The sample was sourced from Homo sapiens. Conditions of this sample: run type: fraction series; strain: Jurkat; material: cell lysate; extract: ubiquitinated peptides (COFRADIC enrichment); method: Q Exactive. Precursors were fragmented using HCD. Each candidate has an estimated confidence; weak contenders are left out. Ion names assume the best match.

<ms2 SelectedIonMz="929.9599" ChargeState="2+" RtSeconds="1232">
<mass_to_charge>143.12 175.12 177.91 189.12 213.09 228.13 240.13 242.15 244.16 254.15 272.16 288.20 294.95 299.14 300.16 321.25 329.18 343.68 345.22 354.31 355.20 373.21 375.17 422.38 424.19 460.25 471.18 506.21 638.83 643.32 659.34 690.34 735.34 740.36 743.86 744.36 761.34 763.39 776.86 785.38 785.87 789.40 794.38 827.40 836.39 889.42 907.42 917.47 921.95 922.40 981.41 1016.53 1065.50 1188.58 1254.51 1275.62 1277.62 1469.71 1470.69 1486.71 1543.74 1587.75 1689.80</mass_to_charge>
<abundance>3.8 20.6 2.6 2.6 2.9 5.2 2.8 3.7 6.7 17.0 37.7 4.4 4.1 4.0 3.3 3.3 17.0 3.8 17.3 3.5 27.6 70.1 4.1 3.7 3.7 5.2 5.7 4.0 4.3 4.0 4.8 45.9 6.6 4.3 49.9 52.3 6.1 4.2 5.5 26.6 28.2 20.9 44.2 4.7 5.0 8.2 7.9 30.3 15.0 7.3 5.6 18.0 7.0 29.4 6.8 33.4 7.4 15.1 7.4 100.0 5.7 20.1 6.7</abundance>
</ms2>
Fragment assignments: 175.12 y1 | 345.22 y3 | 460.25 y4 | 690.34 y6 | 789.40 y7 | 917.47 y8 | 1016.53 y9 | 1188.58 y11 | 1275.62 y12 | 1486.71 y14 | 743.86 y14^2+ | 1587.75 y15 | 794.38 y15^2+ | 272.16 b2 | 373.21 b3 | 735.34 y14-NH3^2+ | 785.38 y15-H2O^2+ | 785.87 y15-NH3^2+ | 836.39 y16-NH3^2+ | 254.15 b2-H2O | 355.20 b3-H2O | 143.12 a1 | 244.16 a2 | 228.13 internal VQ | 329.18 internal QVT | 471.18 internal PNSGD | 744.36 y14^2+ 13C
What it could be:
#1 (+42.01)-KTTPNSGDVQVTEDAVR, 70%
#2 K(+42.01)TTPNSGDVQVTEDAVR, 30%
The doubt is over which residue is modified.
From protein: General transcription factor IIF subunit 1 (GTF2F1, P35269) | Precursor neutral mass: 1857.905 Da